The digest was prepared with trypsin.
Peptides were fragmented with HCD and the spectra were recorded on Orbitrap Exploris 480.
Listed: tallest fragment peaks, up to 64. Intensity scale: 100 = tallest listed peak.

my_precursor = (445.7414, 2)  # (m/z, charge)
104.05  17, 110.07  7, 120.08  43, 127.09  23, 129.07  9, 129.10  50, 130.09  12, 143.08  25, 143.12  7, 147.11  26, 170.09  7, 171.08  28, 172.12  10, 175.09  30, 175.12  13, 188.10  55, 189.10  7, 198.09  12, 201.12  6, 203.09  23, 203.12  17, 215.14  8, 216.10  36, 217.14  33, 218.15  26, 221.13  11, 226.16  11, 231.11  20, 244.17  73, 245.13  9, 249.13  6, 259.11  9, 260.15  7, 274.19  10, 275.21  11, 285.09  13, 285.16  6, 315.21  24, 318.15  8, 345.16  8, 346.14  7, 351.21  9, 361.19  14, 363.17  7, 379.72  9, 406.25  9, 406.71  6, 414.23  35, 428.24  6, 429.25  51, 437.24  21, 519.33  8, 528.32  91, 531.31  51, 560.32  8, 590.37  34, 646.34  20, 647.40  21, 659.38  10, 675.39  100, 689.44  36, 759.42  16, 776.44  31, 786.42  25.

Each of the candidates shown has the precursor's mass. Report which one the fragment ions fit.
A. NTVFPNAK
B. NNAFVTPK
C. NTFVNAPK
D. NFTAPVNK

NTFVNAPK (C). Matched b and y ions stand at 6 for A, 3 for B, 9 for C and 4 for D.

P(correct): 99%
Peak labels:
ion	m/z
y1	147.11
y2	244.17
y3	315.21
y4	429.25
y5	528.32
y6	675.39
y7	776.44
b2	216.10
b3	363.17
y1-H2O	129.10
y1-NH3	130.09
y2-H2O	226.16
y7-H2O^2	379.72
b2-H2O	198.09
b3-H2O	345.16
b3-NH3	346.14
a2	188.10
internal-TF-CO	221.13
internal-TF-H2O	231.11
internal-TF	249.13
internal-VNA	285.16
internal-FVN	361.19
imm(F)	120.08